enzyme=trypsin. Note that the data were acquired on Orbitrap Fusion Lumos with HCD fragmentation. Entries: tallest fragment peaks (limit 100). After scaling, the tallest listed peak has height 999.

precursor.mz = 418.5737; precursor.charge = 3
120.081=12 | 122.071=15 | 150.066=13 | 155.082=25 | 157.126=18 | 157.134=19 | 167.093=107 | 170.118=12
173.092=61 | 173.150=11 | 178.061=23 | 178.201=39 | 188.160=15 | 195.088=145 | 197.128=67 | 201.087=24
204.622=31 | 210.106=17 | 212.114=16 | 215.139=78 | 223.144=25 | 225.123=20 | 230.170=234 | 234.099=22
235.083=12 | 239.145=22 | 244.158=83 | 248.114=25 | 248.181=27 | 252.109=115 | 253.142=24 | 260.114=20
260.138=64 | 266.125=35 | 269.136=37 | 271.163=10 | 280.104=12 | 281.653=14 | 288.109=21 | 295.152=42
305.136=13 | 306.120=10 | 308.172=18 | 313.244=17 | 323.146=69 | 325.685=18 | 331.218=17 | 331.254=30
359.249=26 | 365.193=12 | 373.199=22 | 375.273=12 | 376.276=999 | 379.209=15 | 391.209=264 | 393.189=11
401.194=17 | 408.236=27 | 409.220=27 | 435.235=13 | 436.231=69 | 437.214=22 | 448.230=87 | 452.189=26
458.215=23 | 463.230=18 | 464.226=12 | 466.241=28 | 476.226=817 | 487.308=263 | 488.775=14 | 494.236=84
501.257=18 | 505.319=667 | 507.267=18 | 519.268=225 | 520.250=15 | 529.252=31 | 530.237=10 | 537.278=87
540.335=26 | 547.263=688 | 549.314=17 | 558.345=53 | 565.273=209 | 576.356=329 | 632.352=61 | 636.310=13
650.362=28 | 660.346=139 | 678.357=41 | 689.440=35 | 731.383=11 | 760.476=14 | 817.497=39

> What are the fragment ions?
376.276 = y1 +K(tmt), 505.319 = y2 +E, 576.356 = y3 +A, 689.440 = y4 +L, 760.476 = y5 +A, 817.497 = y6 +G, 437.214 = b4, 494.236 = b5 +G, 565.273 = b6 +A, 678.357 = b7 +L, 359.249 = y1-NH3, 487.308 = y2-H2O, 244.158 = y2-H2O²⁺, 558.345 = y3-H2O, 225.123 = b2-H2O, 210.106 = b4-H2O²⁺, 476.226 = b5-H2O, 547.263 = b6-H2O, 660.346 = b7-H2O, 731.383 = b8-H2O, 215.139 = a2, 409.220 = a4, 466.241 = a5, 537.278 = a6, 650.362 = a7, 167.093 = internal GH-CO, 173.092 = internal AE-CO, 195.088 = internal GH, 201.087 = internal AE, 252.109 = internal GHG, 266.125 = internal HGA, 308.172 = internal LGH, 323.146 = internal GHGA, 365.193 = internal LGHG, 379.209 = internal HGAL, 230.170 = tag ion

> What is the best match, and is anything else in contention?
* ELGHGALAEK(tmt) | near certain, 99%